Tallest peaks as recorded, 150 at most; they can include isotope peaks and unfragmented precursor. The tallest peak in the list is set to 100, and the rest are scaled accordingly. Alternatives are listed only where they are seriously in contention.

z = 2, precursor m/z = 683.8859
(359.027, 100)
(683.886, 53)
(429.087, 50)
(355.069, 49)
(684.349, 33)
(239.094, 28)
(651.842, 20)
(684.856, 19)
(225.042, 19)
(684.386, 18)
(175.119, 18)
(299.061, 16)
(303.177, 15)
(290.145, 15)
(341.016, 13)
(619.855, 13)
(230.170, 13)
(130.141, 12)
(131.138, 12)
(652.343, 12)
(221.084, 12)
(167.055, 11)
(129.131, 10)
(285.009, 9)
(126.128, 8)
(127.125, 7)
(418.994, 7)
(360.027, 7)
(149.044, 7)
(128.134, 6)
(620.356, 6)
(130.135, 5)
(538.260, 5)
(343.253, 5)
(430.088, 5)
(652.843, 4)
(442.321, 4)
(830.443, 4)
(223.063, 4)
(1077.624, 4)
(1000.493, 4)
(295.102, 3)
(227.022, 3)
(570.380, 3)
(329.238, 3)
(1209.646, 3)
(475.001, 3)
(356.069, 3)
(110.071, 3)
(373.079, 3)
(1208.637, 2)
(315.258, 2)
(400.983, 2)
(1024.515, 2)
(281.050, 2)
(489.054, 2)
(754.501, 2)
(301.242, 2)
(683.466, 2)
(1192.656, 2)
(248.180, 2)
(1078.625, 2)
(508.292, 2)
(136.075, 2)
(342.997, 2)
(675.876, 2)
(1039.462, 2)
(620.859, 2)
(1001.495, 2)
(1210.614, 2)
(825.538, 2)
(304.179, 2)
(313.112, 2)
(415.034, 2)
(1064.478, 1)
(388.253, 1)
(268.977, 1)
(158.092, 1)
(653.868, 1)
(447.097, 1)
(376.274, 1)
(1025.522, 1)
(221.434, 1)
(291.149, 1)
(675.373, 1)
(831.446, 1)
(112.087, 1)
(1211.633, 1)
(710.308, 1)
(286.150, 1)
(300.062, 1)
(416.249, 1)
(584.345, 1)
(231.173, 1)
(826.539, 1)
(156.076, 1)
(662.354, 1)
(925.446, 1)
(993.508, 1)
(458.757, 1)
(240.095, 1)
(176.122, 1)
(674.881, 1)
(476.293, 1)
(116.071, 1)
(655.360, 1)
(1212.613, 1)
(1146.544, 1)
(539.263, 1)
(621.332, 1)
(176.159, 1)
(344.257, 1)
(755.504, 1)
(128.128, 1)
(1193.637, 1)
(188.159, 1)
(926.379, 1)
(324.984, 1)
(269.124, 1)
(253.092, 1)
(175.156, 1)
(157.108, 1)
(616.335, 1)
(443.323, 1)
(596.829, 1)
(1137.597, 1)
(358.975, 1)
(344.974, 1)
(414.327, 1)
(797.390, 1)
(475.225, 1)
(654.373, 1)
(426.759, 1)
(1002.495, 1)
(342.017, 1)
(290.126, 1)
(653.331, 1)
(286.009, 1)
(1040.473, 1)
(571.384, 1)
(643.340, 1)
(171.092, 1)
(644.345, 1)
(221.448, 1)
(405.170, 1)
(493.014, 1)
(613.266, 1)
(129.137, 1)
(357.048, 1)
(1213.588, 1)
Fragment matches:
175.119 y1
290.145 y2
405.170 y3
613.266 y5
797.390 y7
925.446 y8
1024.515 y9
343.253 b1
442.321 b2
570.380 b3
754.501 b5
825.538 b6
1077.624 b8
1192.656 b9
596.829 b9²⁺
157.108 y1-H2O
158.092 y1-NH3
315.258 a1
414.327 a2
674.881 precursor-H2O²⁺
675.373 precursor-NH3²⁺
683.886 precursor²⁺
110.071 immonium H
112.087 immonium R-NH3
230.170 whole tag
126.128 reporter ion
127.125 reporter ion
128.128 reporter ion
128.134 reporter ion
129.131 reporter ion
129.137 reporter ion
130.135 reporter ion
130.141 reporter ion
131.138 reporter ion
176.122 y1 M+1
231.173 whole tag M+1
291.149 y2 M+1
344.257 b1 M+1
443.323 b2 M+1
571.384 b3 M+1
675.876 precursor-NH3²⁺ M+1
684.386 precursor²⁺ M+1
755.504 b5 M+1
826.539 b6 M+1
1025.522 y9 M+1
1078.625 b8 M+1
Likeliest peptide: [+229.1629]-LVQIAAHDDR
ID confidence: 0.90
Precursor error: +0.4 ppm; Intensity explained: 29%; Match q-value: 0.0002; From protein: Uncharacterized protein (DQK91_12840, A0A6P1ZGA5); Protein's organism: Oceanidesulfovibrio marinus

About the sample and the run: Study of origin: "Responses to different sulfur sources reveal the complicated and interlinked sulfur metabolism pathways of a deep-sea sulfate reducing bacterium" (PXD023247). Sample species: Oceanidesulfovibrio marinus. Sample conditions: run type: fraction series; strain: CS1; material: cells. Enzymatic digestion was performed using trypsin. MS2 spectra: HCD, acquired on Q Exactive Plus.